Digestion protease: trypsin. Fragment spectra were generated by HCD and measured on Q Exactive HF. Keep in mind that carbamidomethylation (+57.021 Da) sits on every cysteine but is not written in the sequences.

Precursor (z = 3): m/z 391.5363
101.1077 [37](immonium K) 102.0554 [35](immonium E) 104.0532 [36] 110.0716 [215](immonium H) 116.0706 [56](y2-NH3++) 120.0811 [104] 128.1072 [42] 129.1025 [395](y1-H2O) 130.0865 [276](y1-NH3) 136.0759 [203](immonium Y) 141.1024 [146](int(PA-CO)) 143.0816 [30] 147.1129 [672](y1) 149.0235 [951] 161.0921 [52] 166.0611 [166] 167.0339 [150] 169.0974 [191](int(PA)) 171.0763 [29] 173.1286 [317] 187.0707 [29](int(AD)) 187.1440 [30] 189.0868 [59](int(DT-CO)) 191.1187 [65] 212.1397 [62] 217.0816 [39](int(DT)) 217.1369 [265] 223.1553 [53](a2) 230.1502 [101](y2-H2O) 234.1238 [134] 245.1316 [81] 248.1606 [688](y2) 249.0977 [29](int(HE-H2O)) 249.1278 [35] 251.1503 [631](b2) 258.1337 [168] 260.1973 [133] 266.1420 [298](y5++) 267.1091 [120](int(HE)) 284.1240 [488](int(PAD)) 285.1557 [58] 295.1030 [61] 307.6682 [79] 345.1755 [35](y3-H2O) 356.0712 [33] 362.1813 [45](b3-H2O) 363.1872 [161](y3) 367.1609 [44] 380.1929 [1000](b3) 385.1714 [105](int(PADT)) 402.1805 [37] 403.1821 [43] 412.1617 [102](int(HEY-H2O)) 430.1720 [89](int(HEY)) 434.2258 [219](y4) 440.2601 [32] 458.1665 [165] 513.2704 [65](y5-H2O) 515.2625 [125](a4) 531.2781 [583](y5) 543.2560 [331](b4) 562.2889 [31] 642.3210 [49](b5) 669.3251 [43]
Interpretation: IHEYVPADTK
Certainty: 0.99
Next best: n/a
Formula: C53H81N13O17
Error: -0.2 ppm
Matched intensity: 69%
Cleavages seen: 8 of 9
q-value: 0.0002
Precursor neutral mass: 1171.587 Da
Residues whose order the peaks leave open: I1-H2